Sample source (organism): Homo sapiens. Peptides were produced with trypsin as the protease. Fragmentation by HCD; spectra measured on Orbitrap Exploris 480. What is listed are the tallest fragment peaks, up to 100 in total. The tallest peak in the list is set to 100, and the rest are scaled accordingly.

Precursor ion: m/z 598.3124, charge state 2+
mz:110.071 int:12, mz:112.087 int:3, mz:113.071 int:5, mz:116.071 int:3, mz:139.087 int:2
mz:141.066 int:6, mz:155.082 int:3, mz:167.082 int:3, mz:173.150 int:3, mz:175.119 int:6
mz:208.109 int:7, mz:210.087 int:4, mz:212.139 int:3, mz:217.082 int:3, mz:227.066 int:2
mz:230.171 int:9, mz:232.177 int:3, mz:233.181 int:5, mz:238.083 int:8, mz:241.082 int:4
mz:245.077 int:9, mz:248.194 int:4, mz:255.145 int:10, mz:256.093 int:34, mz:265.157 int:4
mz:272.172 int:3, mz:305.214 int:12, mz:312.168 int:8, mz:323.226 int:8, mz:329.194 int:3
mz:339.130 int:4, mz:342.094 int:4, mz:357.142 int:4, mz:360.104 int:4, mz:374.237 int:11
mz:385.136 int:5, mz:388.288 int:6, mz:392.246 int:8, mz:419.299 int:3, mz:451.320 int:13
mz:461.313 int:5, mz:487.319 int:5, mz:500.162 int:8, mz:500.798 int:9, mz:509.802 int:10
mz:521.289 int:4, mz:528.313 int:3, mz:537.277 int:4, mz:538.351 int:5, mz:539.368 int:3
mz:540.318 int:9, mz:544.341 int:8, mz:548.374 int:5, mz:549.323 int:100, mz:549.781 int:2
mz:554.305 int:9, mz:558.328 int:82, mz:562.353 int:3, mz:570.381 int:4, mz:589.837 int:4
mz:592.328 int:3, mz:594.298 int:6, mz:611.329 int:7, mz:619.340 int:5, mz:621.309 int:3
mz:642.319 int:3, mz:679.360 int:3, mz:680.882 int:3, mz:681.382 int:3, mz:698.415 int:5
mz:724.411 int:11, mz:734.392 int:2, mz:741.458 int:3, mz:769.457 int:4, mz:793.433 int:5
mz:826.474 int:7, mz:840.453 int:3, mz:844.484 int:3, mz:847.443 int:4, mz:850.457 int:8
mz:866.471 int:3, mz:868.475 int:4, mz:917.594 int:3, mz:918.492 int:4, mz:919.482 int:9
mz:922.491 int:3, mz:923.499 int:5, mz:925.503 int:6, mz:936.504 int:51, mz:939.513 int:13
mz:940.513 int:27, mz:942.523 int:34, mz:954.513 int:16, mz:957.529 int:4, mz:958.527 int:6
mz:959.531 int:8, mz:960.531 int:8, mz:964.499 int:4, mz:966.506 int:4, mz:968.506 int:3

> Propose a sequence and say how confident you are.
{"(tmtpro)-S(ph)LGPGAGPR": "99%"}

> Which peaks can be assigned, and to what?
549.32 parent-H3PO4++; 305.21 tag ion; 724.41 y8; 255.15 y2-NH3; 554.31 y6; 312.17 y3-NH3; 544.34 b3-H3PO4; 826.47 b7-H3PO4; 611.33 y7; 175.12 y1; 594.30 y7-NH3; 698.42 b5-H3PO4; 487.32 b2-H3PO4; 537.28 y6-NH3; 769.46 b6-H3PO4; 272.17 y2; 642.32 b3; 329.19 y3; 112.09 immonium R-NH3

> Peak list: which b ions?
b3.

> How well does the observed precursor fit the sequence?
Calc. m/z 598.3114, error +1.6 ppm.

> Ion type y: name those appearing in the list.
y1, y2, y3, y6, y7 and y8.

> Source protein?
Endonuclease III-like protein 1 (NTHL1, P78549), residues 14 to 22.